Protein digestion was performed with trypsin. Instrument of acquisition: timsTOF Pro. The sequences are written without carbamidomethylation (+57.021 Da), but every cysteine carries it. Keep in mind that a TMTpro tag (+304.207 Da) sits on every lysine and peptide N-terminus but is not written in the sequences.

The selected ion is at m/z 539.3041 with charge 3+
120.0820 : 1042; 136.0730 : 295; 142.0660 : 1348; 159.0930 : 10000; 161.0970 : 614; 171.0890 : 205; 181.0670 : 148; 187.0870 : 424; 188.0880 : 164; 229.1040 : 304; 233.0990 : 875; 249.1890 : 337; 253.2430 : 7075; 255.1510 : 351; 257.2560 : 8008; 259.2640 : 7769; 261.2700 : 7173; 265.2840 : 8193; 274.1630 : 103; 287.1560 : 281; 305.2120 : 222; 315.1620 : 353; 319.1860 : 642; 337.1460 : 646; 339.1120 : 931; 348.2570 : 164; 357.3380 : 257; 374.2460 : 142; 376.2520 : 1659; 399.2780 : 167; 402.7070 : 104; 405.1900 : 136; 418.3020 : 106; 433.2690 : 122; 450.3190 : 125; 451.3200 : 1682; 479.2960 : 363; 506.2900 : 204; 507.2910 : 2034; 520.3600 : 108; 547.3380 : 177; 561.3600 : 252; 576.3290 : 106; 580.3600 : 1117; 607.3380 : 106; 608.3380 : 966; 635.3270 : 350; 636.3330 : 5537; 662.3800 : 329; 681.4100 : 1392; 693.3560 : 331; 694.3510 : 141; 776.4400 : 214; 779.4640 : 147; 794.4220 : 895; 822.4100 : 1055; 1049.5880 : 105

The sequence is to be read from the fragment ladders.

The precursor has m/z 539.3041 and charge 3+, which gives a neutral mass of 1614.890 Da.

y ions, from the C-terminus, starting at water plus a proton (19.018):
y1 451.3200: +432.3022 = K(+304.21)
y2 580.3600: +129.0400 = E
y3 681.4100: +101.0500 = T
From the last y ion to the whole peptide (MH+): 934.49 = a stretch of undetermined residues

b ladder from the N-terminus, baseline proton = 1.007:
b1 376.2520: +375.2447 = A with the terminal +304.21
b2 507.2910: +131.0390 = M
b3 636.3330: +129.0420 = E
b4 822.4100: +186.0770 = W

Across the two ladders, b 822.4100 to the complement of y 681.4100: 113.09 = L/I

Match = AMEWITEK, mass (calc.) = 1614.894 Da. The mass differences alone cannot distinguish L from I.

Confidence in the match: 99%
What each peak is:
ion	m/z
W immonium	159.0930
cleaved tag	305.2120
a1	348.2570
b1	376.2520
y1	451.3200
a2	479.2960
b2	507.2910
y2	580.3600
a3	608.3380
b3	636.3330
y3	681.4100
a4	794.4220
b4	822.4100